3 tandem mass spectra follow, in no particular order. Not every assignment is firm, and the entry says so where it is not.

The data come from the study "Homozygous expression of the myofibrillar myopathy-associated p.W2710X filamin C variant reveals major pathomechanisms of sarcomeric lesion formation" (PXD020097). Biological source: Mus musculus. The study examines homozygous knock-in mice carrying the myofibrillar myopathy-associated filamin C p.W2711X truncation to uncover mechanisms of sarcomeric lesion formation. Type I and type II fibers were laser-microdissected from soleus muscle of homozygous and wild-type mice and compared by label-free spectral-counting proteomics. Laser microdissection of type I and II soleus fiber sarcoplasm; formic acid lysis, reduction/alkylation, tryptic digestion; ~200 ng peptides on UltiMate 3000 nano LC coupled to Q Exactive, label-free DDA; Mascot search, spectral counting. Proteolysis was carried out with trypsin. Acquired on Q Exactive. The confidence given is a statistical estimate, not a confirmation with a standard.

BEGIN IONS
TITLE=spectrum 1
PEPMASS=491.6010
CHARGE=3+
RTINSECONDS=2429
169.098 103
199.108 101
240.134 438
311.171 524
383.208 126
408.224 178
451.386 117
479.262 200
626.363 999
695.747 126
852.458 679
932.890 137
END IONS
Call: PAAAPAAAPEPERPK, probability 99%
Ions assigned: y5 at 626.363, y7 at 852.458, b2 at 169.098, b3 at 240.134, b4 at 311.171, b5 at 408.224, b6 at 479.262

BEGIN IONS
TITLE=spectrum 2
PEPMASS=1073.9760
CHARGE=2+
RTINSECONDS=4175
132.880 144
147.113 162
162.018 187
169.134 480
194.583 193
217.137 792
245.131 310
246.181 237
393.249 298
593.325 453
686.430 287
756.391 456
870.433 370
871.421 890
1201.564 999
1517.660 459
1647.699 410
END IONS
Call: LMAGQEDSNGC(cam)IN(deam)YEAFVK, probability 80% or LMAGQEDSN(deam)GC(cam)INYEAFVK, probability 15%
Ions assigned (best match): y1 at 147.113, y2 at 246.181, y3 at 393.249, y5 at 593.325, y6 at 756.391, y7 at 871.421, y10 at 1201.564, y13 at 1517.660, b2 at 245.131, a2 at 217.137

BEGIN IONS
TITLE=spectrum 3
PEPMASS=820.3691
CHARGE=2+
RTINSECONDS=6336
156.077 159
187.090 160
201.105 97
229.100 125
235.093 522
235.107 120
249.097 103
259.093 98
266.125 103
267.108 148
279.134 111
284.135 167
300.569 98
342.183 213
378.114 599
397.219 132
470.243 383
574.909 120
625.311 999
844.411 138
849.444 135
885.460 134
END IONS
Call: MMDFETFLPMLQH, probability 99%
Ions assigned: y1 at 156.077, y2 at 284.135, y3 at 397.219, y5 at 625.311, y7 at 885.460, b3 at 378.114, y2-H2O at 266.125, y2-NH3 at 267.108, a2 at 235.093, int. PM-CO at 201.105, int. PM at 229.100, int. LPM at 342.183, int. PMLQ at 470.243